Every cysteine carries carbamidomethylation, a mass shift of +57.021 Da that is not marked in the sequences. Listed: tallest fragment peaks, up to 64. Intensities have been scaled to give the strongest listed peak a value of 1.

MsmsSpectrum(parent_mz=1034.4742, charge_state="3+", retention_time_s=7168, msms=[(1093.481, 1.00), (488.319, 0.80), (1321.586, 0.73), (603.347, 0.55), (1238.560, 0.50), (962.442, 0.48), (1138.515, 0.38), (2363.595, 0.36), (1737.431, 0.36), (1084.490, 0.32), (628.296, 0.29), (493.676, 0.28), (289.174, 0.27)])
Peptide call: KATETADAEGYTVDSLQDIMEDDDGGVKK
Confidence in the match: 0.60
Neutral mass: 3100.401 Da
Assignments: 488.319 [y5], 603.347 [y6], 962.442 [y9], 1084.490 [y20-NH3(2+)], 1093.481 [y10], 1238.560 [b12], 1321.586 [y12]

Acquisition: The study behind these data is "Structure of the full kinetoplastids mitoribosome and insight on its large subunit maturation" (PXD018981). Species listed for the study: Leishmania tarentolae and Trypanosoma cruzi cruzi. Proteins were cut into peptides with trypsin. Data were collected on Q Exactive.